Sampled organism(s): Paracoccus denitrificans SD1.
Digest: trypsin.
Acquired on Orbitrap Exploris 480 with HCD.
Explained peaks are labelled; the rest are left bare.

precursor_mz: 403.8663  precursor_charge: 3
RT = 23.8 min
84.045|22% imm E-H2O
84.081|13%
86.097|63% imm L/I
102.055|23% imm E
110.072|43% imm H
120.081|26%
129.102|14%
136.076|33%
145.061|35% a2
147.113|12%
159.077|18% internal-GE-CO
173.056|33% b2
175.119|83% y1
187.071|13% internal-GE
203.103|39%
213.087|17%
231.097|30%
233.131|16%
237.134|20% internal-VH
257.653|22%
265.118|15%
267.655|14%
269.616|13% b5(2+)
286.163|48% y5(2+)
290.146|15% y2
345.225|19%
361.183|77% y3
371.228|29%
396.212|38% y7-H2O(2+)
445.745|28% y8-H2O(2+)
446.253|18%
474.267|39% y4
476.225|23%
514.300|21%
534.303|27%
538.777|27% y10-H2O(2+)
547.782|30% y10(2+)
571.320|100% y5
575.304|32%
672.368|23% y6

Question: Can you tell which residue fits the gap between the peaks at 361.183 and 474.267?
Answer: Peak-to-peak difference 113.084; matches leucine or isoleucine (L/I), residue mass 113.084.

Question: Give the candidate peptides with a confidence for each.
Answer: DGEVHTPLADR
Estimated confidence: very high, 99%
Other contenders: -